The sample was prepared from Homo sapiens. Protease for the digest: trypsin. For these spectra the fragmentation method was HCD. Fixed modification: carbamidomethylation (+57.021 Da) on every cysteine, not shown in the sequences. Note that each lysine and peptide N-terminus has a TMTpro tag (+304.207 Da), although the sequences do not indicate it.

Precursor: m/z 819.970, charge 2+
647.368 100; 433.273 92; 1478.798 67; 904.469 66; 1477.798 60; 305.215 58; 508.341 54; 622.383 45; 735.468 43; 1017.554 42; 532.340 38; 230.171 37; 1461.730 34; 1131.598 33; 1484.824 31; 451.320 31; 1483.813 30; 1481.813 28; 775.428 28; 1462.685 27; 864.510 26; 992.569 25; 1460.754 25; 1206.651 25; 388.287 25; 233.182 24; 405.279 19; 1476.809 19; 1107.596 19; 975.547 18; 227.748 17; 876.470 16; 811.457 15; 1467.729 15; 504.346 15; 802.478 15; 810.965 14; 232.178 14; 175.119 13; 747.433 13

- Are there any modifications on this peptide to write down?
  No modification to report.

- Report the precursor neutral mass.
  The value is 1637.925 Da, the product of (m/z − 1.00728) and 2.

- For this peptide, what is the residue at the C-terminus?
  Residue: lysine (K).

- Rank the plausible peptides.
  QVDQELNGK (99%)

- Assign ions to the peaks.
  y1	451.320
y2	508.341
y3	622.383
y4	735.468
y5	864.510
y6	992.569
y7	1107.596
b1	433.273
b2	532.340
b3	647.368
b4	775.428
b5	904.469
b6	1017.554
b7	1131.598
y6-NH3	975.547
a1	405.279
a2	504.346
a4	747.433
a5	876.470
prec-H2O^2	810.965
prec-NH3^2	811.457
tag ion	305.215

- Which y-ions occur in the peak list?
  y1, y2, y3, y4, y5, y6 and y7.

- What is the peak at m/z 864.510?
  The identity of the m/z 864.510 peak is y5: the last 5 residues (ELNGK), charge 1+.

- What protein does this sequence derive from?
  BCL2/adenovirus E1B 19 kDa protein-interacting protein 2 (BNIP2, Q12982), residues 298 to 306.